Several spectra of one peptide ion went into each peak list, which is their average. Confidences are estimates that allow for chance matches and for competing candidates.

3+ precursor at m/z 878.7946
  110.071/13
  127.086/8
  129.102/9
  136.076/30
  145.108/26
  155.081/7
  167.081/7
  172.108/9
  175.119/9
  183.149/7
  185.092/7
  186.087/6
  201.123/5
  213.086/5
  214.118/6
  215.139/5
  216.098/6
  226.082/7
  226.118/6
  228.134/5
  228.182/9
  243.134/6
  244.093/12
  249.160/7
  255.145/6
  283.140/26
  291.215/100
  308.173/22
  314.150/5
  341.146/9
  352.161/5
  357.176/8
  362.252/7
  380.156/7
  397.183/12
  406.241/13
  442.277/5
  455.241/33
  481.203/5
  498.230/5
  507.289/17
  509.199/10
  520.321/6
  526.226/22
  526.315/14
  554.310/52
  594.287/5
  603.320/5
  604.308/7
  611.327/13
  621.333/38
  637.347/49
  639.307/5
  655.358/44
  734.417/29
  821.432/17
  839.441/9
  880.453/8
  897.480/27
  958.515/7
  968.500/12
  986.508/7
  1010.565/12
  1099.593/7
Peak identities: 291.215 -> y1, 406.241 -> y2, 507.289 -> y3, 621.333 -> y4, 734.417 -> y5, 897.480 -> y6, 1010.565 -> y7, 308.173 -> b1, 455.241 -> b2, 554.310 -> b3, 655.358 -> b4, 839.441 -> b6, 986.508 -> b7, 1099.593 -> b8, 603.320 -> y4-H2O, 604.308 -> y4-NH3, 880.453 -> y6-NH3, 637.347 -> b4-H2O, 821.432 -> b6-H2O, 968.500 -> b7-H2O, 526.315 -> a3, 958.515 -> a7, 127.086 -> int PG-CO, 155.081 -> int PG, 167.081 -> int PS-H2O, 185.092 -> int PS, 186.087 -> int GQ, 201.123 -> int VT, 215.139 -> int EL-CO, 216.098 -> int NT, 226.082 -> int NE-H2O, 228.134 -> int IN, 243.134 -> int EL, 244.093 -> int NE, 283.140 -> int PGQ, 357.176 -> int NEL, 397.183 -> int PGQN, 526.226 -> int PGQNE, 639.307 -> int PGQNEL, 136.076 -> imm(Y), 145.108 -> intact tag
Interpretation: [iTRAQ4plex]-YFVTPSFLPGQNELYINTDK[iTRAQ4plex] - 99%
PTMs: an iTRAQ 4-plex tag on the N-terminus and an iTRAQ 4-plex tag on K20
Calculated monoisotopic mass: 2633.3621 Da
Matched intensity: 82%

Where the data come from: Taxonomy: Plasmodium falciparum. Fragmentation | HCD.